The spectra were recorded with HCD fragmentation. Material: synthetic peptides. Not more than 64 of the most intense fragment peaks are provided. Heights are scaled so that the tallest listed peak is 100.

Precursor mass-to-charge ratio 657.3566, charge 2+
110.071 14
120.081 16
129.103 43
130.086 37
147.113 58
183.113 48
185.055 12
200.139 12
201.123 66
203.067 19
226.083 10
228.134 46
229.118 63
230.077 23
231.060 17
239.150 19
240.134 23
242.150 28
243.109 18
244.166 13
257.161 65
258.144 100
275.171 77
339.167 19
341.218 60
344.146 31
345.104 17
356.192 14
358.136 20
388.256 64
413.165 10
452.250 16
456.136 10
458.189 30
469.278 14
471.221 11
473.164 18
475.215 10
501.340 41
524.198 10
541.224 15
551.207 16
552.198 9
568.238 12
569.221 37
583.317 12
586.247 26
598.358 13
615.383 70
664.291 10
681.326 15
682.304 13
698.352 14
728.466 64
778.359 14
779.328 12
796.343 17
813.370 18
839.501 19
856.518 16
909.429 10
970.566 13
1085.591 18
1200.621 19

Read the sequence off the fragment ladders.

Converting the precursor at m/z 657.3566 (2+) to neutral mass gives 1312.699 Da.

Starting from water plus a proton (19.018), the y series reads from the C-terminus:
y1 147.113: +128.095 = K
y2 275.171: +128.058 = Q
y3 388.256: +113.085 = L/I
y4 501.340: +113.084 = L/I
y5 615.383: +114.043 = N
y6 728.466: +113.083 = L/I
y7 856.518: +128.052 = Q
y8 970.566: +114.048 = N
y9 1085.591: +115.025 = D
y10 1200.621: +115.030 = D
Step from the final y ion to the whole peptide (MH+): 113.08 = L/I

b series, N-terminal residue first, counted from a proton (1.007):
b2 229.118: +228.111 = tentatively D + L/I, or E + V, or M + P, order unknown
b3 344.146: +115.028 = D
b4 458.189: +114.043 = N
b5 586.247: +128.058 = Q
b7 813.370: +227.123 = tentatively A + R, or L/I + N, or Q + V, order unknown

The matching sequence is LDDNQLNLIQK, which has a calculated mass of 1312.699 Da. Telling L from I takes more than these masses.

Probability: 0.99
Peak assignments:
ion	m/z
y1	147.11
y2	275.17
y3	388.26
y4	501.34
y5	615.38
y6	728.47
y7	856.52
y8	970.57
y9	1085.59
y10	1200.62
b2	229.12
b3	344.15
b4	458.19
b5	586.25
b7	813.37
y1-H2O	129.10
y1-NH3	130.09
y2-H2O	257.16
y2-NH3	258.14
y5-NH3	598.36
y7-NH3	839.50
b5-H2O	568.24
b5-NH3	569.22
b6-H2O	681.33
b6-NH3	682.30
b7-NH3	796.34
b8-NH3	909.43
a2	201.12
internal LN-CO	200.14
internal DD-CO	203.07
internal LN	228.13
internal DN	230.08
internal DD	231.06
internal QL	242.15
internal NQ	243.11
internal LNL	341.22
internal DDN	345.10
internal NQL	356.19
internal DNQ	358.14
internal QLNL	469.28
internal DNQL	471.22
internal DDNQ	473.16